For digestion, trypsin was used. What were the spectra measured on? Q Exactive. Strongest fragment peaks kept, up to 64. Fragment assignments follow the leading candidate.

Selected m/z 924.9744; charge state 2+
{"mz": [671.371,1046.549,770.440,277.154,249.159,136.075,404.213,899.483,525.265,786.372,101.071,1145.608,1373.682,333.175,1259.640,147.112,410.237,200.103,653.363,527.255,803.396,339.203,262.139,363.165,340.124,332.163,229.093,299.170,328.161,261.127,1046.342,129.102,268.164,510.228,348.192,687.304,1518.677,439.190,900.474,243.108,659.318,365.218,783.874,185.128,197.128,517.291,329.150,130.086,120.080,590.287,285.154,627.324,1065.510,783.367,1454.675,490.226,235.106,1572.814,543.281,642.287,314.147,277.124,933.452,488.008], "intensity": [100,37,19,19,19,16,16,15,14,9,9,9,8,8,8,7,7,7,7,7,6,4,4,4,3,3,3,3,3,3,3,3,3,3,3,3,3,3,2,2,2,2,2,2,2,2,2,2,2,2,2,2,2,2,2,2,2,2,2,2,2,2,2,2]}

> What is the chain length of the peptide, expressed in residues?
17 residues in total.

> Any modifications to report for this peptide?
No, nothing to report.

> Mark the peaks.
y7 at 671.37; y10 at 1046.55; y8 at 770.44; b2 at 277.15; a2 at 249.16; Imm-Y at 136.08; y4 at 404.21; y9 at 899.48; internal-PGLAAD at 525.27; b7-NH3 at 786.37; Imm-Q at 101.07; y11 at 1145.61; y13 at 1373.68; y3 at 333.18; y12 at 1259.64; y1 at 147.11; internal-PGLAA at 410.24; internal-AQ at 200.10; y7-H2O at 653.36; b7 at 803.40; internal-PGLA at 339.20; y2 at 262.14; internal-YAQ at 363.17; internal-NN at 229.09; internal-NNV at 328.16; y1-H2O at 129.10; internal-PGL at 268.16; b3 at 348.19; b6-NH3 at 687.30; internal-QN at 243.11; internal-LA at 185.13; internal-VP at 197.13; y5 at 517.29; y1-NH3 at 130.09; Imm-F at 120.08; b5 at 590.29; internal-NVFE at 490.23; internal-YA at 235.11; y15 at 1572.81; internal-AQN at 314.15; b8-NH3 at 933.45

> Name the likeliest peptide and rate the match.
IYAQNNVFEVPGLAADK
P(correct): 99%

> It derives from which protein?
Pectate lyase (pel, B5LZ75), residues 340 to 356; number of other genes with the same peptide: 2.

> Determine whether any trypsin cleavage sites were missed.
Missed cleavages: none.